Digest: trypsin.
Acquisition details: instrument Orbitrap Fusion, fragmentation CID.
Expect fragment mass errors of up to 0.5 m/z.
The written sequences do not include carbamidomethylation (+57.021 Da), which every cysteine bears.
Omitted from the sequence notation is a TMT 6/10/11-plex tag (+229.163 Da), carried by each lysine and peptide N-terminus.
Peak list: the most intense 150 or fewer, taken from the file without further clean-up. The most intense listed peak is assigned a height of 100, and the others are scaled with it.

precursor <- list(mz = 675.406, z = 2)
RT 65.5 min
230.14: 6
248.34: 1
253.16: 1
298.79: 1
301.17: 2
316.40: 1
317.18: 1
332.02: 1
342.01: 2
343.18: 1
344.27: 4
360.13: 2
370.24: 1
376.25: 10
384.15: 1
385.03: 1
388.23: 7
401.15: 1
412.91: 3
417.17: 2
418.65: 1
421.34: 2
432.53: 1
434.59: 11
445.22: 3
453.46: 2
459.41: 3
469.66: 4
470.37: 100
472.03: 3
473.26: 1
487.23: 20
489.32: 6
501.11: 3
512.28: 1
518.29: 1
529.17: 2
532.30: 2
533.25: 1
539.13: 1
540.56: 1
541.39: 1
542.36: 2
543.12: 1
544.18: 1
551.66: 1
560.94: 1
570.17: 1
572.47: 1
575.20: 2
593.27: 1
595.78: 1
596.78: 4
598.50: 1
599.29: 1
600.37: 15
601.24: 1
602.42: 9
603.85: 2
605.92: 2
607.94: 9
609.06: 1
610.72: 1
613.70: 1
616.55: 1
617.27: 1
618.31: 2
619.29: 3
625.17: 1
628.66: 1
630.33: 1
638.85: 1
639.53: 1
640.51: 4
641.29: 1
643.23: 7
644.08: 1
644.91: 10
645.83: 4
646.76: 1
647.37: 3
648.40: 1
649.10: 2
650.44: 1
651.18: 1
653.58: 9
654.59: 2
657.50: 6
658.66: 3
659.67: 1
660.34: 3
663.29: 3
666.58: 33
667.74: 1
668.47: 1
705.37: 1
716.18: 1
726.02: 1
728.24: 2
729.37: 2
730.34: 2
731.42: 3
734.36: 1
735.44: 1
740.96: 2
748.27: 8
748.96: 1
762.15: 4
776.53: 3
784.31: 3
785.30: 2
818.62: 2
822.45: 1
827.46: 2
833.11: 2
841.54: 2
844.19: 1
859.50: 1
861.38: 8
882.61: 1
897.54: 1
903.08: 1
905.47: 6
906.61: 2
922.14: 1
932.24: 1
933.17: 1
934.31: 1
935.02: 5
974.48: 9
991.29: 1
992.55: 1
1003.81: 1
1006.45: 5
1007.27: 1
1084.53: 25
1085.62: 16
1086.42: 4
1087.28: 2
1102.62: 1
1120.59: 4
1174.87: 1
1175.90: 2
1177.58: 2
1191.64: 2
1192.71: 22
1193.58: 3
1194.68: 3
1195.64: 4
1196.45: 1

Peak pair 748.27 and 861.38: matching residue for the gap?
The peaks are 113.11 apart, matching leucine or isoleucine (L/I) with residue mass 113.08.

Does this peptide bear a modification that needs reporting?
Negative.

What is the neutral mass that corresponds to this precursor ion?
Result 1348.797 Da; calc: (m/z − 1.00728) × 2.

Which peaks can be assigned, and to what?
666.58,parent-H2O^2+
376.25,y1
602.42,y3
974.48,b8
861.38,b7
748.27,b6
643.23,b5-H2O
489.32,y2
905.47,y6
445.22,b3
818.62,y5
417.17,a3
906.61,y6 13C
644.08,b5-H2O 13C

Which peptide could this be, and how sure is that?
AGSSESLLK
Estimated confidence: 0.98
Other possibilities: -

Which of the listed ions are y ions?
y1, y2, y3, y5 and y6.

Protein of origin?
Heterogeneous nuclear ribonucleoprotein Q (PAPYR_5924, A0ABQ8UK91), residues 586 to 594.

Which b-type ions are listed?
b3, b6, b7 and b8.

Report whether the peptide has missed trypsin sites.
No, none.